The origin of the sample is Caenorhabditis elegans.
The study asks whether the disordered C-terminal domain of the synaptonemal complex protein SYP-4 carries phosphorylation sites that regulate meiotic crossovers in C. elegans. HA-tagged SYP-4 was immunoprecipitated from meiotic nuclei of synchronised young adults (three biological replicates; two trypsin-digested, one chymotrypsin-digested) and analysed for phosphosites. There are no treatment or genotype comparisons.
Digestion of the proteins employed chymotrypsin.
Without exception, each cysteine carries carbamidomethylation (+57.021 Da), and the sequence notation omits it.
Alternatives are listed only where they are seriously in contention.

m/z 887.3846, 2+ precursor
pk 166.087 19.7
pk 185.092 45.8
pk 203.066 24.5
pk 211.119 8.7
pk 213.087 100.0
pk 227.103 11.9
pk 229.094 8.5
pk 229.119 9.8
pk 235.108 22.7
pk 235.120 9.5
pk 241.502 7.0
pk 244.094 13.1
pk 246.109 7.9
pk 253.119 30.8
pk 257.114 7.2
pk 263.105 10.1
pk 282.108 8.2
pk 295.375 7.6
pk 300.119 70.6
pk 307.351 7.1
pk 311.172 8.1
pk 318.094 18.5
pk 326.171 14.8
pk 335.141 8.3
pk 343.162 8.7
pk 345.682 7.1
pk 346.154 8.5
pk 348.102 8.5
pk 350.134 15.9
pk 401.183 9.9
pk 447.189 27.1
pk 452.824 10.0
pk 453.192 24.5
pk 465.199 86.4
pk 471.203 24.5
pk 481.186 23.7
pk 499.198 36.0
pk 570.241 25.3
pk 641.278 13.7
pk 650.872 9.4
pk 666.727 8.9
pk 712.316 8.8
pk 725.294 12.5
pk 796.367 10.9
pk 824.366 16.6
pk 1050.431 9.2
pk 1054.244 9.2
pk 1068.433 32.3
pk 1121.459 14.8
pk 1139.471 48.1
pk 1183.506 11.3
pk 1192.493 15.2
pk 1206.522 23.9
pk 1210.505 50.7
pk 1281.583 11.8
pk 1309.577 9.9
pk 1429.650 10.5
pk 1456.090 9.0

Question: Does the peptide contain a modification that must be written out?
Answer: Modifications to report: none.

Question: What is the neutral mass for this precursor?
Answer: (m/z − 1.00728) × 2 = 1772.755 Da.

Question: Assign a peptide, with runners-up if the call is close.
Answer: EMTHPEVEDAAVPDSF [0.99]

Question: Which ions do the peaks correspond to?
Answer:
y1: 166.087
y2: 253.119
y4: 465.199
b4: 499.198
b6: 725.294
b7: 824.366
b9: 1068.433
b10: 1139.471
b10²⁺: 570.241
b11: 1210.505
b12: 1309.577
y2-H2O: 235.108
y3-H2O: 350.134
y4-H2O: 447.189
b4-H2O: 481.186
b9-H2O: 1050.431
b10-H2O: 1121.459
b11-H2O: 1192.493
a4: 471.203
a7: 796.367
a12: 1281.583
internal-PD-CO: 185.092
internal-DS: 203.066
internal-PD: 213.087
internal-PE: 227.103
internal-EV: 229.119
internal-HP: 235.120
internal-PDS-H2O: 282.108
internal-PDS: 300.119
internal-PEV: 326.171
internal-PEVEDA: 641.278